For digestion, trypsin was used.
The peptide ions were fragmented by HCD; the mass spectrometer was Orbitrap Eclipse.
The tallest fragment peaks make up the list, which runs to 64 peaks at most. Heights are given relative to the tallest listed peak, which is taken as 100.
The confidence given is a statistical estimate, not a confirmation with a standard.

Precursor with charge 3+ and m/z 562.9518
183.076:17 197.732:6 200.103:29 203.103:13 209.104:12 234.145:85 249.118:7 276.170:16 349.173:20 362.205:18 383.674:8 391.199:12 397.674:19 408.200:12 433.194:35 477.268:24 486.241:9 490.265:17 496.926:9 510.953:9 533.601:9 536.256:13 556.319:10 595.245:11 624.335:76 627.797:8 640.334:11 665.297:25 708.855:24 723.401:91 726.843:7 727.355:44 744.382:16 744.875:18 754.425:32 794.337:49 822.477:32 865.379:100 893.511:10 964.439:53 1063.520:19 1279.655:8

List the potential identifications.
* AQAHGAEEAVVFKDSK | 99%

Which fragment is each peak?
b2-NH3 (183.076); b2 (200.103); int AH (209.104); y2 (234.145); int FK (276.170); y3 (349.173); y6 2+ (362.205); int FKD (391.199); b8 2+ (397.674); b4 (408.200); b9 2+ (433.194); y4 (477.268); int VFKD (490.265); b6 (536.256); y5 (624.335); y12 2+ (640.334); b7 (665.297); y13 2+ (708.855); y6 (723.401); b14 2+ (727.355); y14 2+ (744.382); b8 (794.337); y7 (822.477); b9 (865.379); y8 (893.511); b10 (964.439); b11 (1063.520); y12 (1279.655)